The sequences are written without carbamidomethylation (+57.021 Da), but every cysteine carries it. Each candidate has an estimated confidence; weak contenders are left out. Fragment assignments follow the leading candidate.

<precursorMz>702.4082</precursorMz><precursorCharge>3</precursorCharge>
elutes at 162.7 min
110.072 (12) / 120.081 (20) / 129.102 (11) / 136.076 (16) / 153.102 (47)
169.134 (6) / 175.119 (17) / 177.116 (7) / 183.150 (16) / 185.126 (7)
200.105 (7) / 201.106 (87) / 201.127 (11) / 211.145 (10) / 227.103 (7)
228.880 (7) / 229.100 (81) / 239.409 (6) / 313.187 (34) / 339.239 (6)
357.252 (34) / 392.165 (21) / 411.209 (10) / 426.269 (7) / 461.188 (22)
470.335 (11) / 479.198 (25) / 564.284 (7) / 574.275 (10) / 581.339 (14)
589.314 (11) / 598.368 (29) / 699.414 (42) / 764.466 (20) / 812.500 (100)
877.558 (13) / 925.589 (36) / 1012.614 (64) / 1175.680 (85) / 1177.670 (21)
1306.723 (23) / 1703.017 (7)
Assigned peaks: 120.081 imm F | 129.102 y1-H2O+ | 185.126 b2+ | 313.187 b3+ | 339.239 y3-H2O+ | 357.252 y3+ | 426.269 b4+ | 470.335 y4+ | 764.466 y6+ | 877.558 y7+
Assignment: IAQLPLTGSM(+15.99)SIIFFLPLK - fairly high
Modified residues: oxidation on M10; Chemical formula: C101H165N21O25S; Theoretical neutral mass: 2104.2006 Da; Explained intensity: 16%; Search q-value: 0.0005; Protein: Pigment epithelium-derived factor (SERPINF1, P36955); Protein positions: 263-281; Organism: Homo sapiens; Measured neutral mass: 2104.203 Da; Order taken from the database: I1-A2, P5-I12, P17-K19

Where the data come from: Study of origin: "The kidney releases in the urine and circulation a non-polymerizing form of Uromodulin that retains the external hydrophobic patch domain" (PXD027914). Sample: Homo sapiens. Digestion of the proteins employed trypsin. Method used for fragmentation: HCD.